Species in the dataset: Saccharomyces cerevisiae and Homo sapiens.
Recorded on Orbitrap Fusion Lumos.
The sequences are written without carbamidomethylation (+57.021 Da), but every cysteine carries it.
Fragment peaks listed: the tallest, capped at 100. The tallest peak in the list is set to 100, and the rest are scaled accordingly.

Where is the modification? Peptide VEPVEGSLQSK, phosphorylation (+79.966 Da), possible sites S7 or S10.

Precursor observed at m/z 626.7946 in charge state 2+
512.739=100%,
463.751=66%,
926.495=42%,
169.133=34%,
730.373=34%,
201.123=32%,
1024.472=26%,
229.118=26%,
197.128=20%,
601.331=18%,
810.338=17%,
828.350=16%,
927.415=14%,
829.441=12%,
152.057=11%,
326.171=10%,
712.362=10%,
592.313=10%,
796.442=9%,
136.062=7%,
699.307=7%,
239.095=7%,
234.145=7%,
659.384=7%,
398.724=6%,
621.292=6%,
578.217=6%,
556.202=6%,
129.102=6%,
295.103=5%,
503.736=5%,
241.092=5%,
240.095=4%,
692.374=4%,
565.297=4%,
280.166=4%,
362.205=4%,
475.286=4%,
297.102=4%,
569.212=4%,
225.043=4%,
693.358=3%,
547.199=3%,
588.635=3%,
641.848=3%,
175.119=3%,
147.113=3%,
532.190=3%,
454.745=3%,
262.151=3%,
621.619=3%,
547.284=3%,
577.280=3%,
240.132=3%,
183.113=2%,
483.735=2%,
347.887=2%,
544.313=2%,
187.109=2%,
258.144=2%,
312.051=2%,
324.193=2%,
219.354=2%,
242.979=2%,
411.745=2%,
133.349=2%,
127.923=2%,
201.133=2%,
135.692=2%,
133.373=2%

The site is S7, and the peptide is written VEPVEGS(ph)LQSK. y(2) at 234.145, y(3) at 362.205 and y(4) at 475.286: consistent with S7, not with S10.

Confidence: confident, 99%
What each peak is: {"129.102": "y(1)-H2O", "147.113": "y(1)", "169.133": "internal PV-CO", "197.128": "internal PV", "201.123": "a(2)", "229.118": "b(2)", "234.145": "y(2)", "326.171": "b(3)", "362.205": "y(3)", "463.751": "y(9)-H3PO4 2+", "475.286": "y(4)", "503.736": "y(9)-H2O 2+", "512.739": "y(9) 2+", "544.313": "y(5)-H3PO4", "601.331": "y(6)-H3PO4", "699.307": "y(6)", "730.373": "y(7)-H3PO4", "810.338": "y(7)-H2O", "828.350": "y(7)", "829.441": "y(8)-H3PO4", "926.495": "y(9)-H3PO4", "927.415": "y(8)", "1024.472": "y(9)"}